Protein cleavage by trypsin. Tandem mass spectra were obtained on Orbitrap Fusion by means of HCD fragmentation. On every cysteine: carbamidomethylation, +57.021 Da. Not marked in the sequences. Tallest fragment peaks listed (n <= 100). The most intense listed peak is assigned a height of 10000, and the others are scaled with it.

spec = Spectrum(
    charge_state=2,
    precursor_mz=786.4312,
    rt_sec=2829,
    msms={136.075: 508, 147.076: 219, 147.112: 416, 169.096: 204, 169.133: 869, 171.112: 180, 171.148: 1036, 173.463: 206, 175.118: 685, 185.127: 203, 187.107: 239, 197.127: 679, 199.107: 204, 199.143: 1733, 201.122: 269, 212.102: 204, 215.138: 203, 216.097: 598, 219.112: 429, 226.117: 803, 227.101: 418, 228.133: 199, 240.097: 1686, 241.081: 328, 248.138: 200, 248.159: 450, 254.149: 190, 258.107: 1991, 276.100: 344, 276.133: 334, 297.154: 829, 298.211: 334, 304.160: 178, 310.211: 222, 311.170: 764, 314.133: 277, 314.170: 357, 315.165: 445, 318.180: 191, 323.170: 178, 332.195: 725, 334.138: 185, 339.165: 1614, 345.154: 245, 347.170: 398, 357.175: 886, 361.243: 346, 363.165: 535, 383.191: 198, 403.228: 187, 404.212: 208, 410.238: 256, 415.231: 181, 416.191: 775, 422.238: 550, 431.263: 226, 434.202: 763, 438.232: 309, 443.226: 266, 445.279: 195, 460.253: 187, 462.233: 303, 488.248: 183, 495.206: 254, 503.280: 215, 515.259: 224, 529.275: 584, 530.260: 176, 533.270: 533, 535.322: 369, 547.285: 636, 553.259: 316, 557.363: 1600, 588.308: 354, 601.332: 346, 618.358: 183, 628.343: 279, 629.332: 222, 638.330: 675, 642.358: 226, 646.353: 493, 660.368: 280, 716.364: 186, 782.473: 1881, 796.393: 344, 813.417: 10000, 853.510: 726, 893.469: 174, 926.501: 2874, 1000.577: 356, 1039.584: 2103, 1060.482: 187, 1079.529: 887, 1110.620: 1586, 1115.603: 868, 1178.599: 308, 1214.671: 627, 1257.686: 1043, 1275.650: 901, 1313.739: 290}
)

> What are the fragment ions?
y1 +R at 175.118; y2 +E at 304.160; y3 +V at 403.228; y5 +GQ at 588.308; y6 +Q at 716.364; y7 +P at 813.417; y8 +L at 926.501; y9 +L at 1039.584; y10 +A at 1110.620; y11 +F at 1257.686; b2 +VS at 187.107; b3 +Q at 315.165; b4 +F at 462.233; b5 +A at 533.270; b6 +L at 646.353; y7-17 at 796.393; b2-18 at 169.096; b3-18 at 297.154; b5-18 at 515.259; b6-18 at 628.343; b6-17 at 629.332; a6 at 618.358; internal ALL at 298.211; internal FAL at 332.195; internal QVE-18 at 339.165; internal SQF-18 at 345.154; internal QFA at 347.170; internal QVE at 357.175; internal SQF at 363.165; internal SQFA at 434.202; internal FALL at 445.279; internal QFAL at 460.253

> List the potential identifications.
VSQFALLPQGQVER
Posterior probability: 99%
Competing matches: none

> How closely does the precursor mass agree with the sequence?
The theoretical m/z is 786.4306, which gives an error of +0.7 ppm.

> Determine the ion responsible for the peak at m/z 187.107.
The peak at m/z 187.107 comes from b2, that is, the first 2 residues (VS), charge 1+.

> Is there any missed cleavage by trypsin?
No site was missed.